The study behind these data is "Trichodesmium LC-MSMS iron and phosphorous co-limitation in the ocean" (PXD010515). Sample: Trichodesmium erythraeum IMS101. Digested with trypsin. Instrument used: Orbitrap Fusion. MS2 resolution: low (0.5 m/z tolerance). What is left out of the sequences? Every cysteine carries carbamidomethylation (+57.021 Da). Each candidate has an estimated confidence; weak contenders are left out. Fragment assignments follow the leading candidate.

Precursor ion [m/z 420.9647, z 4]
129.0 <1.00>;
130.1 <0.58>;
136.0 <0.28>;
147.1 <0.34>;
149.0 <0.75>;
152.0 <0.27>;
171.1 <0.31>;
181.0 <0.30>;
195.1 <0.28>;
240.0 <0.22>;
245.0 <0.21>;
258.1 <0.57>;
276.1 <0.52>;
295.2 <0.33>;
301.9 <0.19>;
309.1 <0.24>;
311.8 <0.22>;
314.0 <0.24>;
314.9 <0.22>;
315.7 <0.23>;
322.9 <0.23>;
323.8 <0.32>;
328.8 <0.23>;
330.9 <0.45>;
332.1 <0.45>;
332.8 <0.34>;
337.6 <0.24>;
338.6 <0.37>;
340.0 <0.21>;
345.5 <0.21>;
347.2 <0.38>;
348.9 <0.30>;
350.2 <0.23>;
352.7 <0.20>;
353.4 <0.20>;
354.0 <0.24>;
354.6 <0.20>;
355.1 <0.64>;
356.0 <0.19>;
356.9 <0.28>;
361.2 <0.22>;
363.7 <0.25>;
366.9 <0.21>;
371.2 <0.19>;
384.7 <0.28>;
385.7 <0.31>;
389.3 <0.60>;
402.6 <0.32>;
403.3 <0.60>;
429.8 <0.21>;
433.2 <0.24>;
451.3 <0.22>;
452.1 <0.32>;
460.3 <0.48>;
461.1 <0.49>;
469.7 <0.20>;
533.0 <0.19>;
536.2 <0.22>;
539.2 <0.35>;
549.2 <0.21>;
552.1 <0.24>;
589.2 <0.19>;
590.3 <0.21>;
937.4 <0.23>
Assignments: 147.1: y1 +K; 276.1: y2 +E; 389.3: y3 +I; 195.1: y3^2+; 460.3: y4 +A; 589.2: y5 +E; 295.2: y5^2+; 937.4: y8 +PNH; 258.1: b2 +KE; 129.0: y1-18; 371.2: y3-18; 240.0: b2-18; 451.3: b4-18; 452.1: b4-17; 363.7: y6^2+ or b6-18^2+
Assignment: KENPM[+15.9949]KPNHEAIEK (99%)
Molecular formula: C71H117N21O24S
Calculated mass: 1679.8301 Da
Error: -0.2 ppm
Matched intensity: 28%
Protein's organism: Trichodesmium erythraeum